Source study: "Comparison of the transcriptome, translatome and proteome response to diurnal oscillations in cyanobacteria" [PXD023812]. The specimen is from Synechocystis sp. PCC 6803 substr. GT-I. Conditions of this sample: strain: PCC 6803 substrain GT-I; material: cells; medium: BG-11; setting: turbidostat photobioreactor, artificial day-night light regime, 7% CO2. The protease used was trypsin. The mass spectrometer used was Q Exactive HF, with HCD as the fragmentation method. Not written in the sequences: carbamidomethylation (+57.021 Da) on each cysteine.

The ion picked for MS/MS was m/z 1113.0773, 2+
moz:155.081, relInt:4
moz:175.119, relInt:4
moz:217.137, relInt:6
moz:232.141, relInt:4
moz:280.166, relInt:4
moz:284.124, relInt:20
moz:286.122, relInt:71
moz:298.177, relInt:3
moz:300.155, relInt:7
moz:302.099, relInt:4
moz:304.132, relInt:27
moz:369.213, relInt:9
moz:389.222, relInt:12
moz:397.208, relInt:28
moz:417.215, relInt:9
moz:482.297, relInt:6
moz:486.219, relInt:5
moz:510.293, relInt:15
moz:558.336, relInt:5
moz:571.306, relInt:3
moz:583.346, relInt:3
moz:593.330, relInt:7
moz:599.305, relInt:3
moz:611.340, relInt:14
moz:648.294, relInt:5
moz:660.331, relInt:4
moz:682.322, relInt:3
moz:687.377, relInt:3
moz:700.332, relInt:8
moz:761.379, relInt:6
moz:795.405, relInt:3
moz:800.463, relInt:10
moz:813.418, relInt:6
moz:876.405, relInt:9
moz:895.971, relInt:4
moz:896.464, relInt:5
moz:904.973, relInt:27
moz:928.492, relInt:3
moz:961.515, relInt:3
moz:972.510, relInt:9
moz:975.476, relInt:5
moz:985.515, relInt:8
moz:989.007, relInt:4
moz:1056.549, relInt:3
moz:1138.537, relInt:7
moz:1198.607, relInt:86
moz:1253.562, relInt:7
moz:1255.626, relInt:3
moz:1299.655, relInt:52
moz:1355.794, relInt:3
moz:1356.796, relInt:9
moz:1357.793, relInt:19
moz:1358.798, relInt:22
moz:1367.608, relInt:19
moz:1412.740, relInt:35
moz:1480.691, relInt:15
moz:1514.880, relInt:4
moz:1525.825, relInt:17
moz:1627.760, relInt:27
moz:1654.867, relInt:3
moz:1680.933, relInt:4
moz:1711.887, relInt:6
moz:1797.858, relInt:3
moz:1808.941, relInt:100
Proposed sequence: ATMIPGEIITPEGDIELNVGR
Reliability: almost certain, 99%
Modified residues: none
Formula: C96H161N25O33S
Share of listed intensity explained: 71%
Cleavages seen: 14 of 20
Protein: Urease subunit beta (ureB, P74386)
Location: 2-22
Protein's organism: Synechocystis sp.
Observed mass: 2224.140 Da
Matched peaks: 155.08 b2-H2O+; 175.12 y1+; 232.14 y2+; 284.12 internal PGE; 286.12 b3-H2O+; 302.10 internal EGD; 304.13 b3+; 389.22 a4+; 397.21 internal IPGE; 417.22 b4+; 510.29 internal PGEII; 558.34 y5+; 611.34 internal PGEIIT; 682.32 b7-H2O+; 687.38 y6+; 700.33 b7+; 795.41 b8-H2O+; 800.46 y7+; 813.42 b8+; 895.97 y17-H2O++; 896.46 y17-NH3++; 904.97 y17++; 961.52 y18++; 972.51 y9+; 1198.61 y11+; 1299.66 y12+; 1412.74 y13+; 1525.83 y14+; 1654.87 y15+; 1711.89 y16+; 1808.94 y17+
Probable second peptide in the scan: LADEGIFLNDYVDLSQEER (2+, m/z 1113.53): 300.16 b3+; 486.22 b5+; 599.31 b6+; 648.29 y5+; 761.38 y6+; 876.41 y7+; 975.48 y8+; 1138.54 y9+; 1253.56 y10+; 1367.61 y11+; 1480.69 y12+; 1627.76 y13+; 1797.86 y15+